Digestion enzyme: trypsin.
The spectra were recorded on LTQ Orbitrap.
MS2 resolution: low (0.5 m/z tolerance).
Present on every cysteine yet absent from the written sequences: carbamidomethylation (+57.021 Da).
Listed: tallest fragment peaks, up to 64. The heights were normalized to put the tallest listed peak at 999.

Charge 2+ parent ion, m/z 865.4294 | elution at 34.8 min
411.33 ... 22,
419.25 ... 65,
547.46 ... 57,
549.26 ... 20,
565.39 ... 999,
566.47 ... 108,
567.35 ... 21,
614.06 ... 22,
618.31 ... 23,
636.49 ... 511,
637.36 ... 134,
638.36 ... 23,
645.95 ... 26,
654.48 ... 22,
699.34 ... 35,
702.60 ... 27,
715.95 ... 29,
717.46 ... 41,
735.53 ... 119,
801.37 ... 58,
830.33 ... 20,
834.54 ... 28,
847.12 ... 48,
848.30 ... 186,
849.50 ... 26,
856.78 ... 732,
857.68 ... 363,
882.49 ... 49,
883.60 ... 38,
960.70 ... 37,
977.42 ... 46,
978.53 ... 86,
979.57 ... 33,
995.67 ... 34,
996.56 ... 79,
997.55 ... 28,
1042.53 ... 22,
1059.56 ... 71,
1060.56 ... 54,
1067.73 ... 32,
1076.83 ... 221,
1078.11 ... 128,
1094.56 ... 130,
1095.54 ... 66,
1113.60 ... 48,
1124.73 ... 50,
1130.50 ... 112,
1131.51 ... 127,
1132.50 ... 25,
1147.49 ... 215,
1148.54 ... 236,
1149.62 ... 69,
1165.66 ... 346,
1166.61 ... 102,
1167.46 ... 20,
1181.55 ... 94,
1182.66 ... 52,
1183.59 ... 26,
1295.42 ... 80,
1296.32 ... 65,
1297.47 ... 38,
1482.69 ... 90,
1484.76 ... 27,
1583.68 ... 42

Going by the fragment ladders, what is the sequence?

Charge 2+ and m/z 865.4294 put the neutral mass of the precursor at 1728.844 Da.

Take water plus a proton (19.018) as the start and read the y series from the C-terminus:
y(n) 411.33: +392.31 = an unassigned stretch
y(n) 565.39: +154.06 = a gap that could be G + P
y(n) 636.49: +71.10 = A
y(n) 735.53: +99.04 = V
y(n) 882.49: +146.96 = F
y(n) 996.56: +114.07 = N
y(n) 1067.73: +71.17 = A
y(n) 1124.73: +57.00 = G
y(n) 1181.55: +56.82 = G
y(n) 1295.42: +113.87 = N
From the final y ion to the full peptide (MH+): 434.43 = an unassigned stretch

Here is the b series, read from the N-terminus and starting from a proton (1.007):
b(n) 549.26: +548.25 = an unassigned stretch
b(n) 848.30: +299.04 = a gap that could be L/I + W
b(n) 995.67: +147.37 = F
b(n) 1094.56: +98.89 = V
b(n) 1165.66: +71.10 = A
b(n) 1482.69: +317.03 = a gap that could be M + W
b(n) 1583.68: +100.99 = T
Delta mass, final b ion to full peptide (MH+ minus water): 128.16 = K/Q

Between the cleavages of b 1482.69 and y 411.33, by the precursor mass: 163.16 = Y

So far the sequence reads {434.43}NGGANFVA{154.06}YT(K/Q), with masses in place of the unread parts.

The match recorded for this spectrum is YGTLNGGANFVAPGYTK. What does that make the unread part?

YGTL accounts for the 434.43 gap (calc. 434.217).
PG accounts for the 154.06 gap (calc. 154.074).
Total: 1728.847 Da calculated, 1728.844 Da from the precursor.

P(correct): 0.99
Marked peaks: 565.39: y5, 856.78: precursor-H2O++, 636.49: y6, 1165.66: b12, 1148.54: b12-NH3, 1147.49: b12-H2O, 848.30: b9, 637.36: y6 isotope, 1094.56: b11, 735.53: y7, 566.47: y5 isotope, 1166.61: b12 isotope, 1181.55: y12, 1482.69: b15, 978.53: b10-NH3 or y9-H2O, 1295.42: y13, 996.56: y9, 1149.62: b12-NH3 isotope, 1095.54: b11 isotope, 1296.32: y13 isotope, 547.46: y5-H2O, 1182.66: y12 isotope, 1124.73: y11, 882.49: y8, 977.42: b10-H2O, 1583.68: b16, 995.67: b10, 1067.73: y10, 997.55: y9 isotope, 849.50: b9 isotope, 618.31: y6-H2O, 411.33: y3, 830.33: b9-H2O, 549.26: b5